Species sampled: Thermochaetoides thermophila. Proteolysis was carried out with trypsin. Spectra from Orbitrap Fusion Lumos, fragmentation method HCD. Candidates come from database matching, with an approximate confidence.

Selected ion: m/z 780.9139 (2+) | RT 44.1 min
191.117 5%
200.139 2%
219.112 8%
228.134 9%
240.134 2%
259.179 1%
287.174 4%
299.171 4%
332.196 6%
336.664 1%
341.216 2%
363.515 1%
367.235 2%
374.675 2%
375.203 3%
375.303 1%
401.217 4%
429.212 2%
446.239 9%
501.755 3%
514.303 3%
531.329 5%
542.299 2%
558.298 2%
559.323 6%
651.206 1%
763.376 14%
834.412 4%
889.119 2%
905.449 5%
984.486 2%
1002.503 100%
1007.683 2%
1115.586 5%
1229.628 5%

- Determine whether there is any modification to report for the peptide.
  Negative.

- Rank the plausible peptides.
  AFLNLPAAPSSMSVR
ID confidence: 99%

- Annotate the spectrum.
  [(1002.50, "y10"), (763.38, "y7"), (228.13, "internal LN"), (446.24, "b4"), (219.11, "b2"), (559.32, "b5"), (332.20, "b3"), (1229.63, "y12"), (191.12, "a2"), (1115.59, "y11"), (905.45, "y9"), (531.33, "a5"), (834.41, "y8"), (375.20, "internal FLN"), (501.76, "y10 2+"), (341.22, "internal LNL"), (542.30, "b5-NH3"), (984.49, "y10-H2O"), (200.14, "internal LN-CO"), (429.21, "b4-NH3"), (558.30, "y11 2+"), (240.13, "internal PAA")]

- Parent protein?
  Putative phosphoinositide binding protein (CTHT_0022160, G0S411, Chaetomium thermophilum), residues 115 to 129.

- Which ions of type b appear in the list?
  b2, b3, b4 and b5.

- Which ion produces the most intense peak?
  m/z 1002.503 is y10: the last 10 residues (PAAPSSMSVR), charge 1+.

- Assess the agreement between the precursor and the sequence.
  Against the calculated m/z of 780.9138, the error is +0.2 ppm.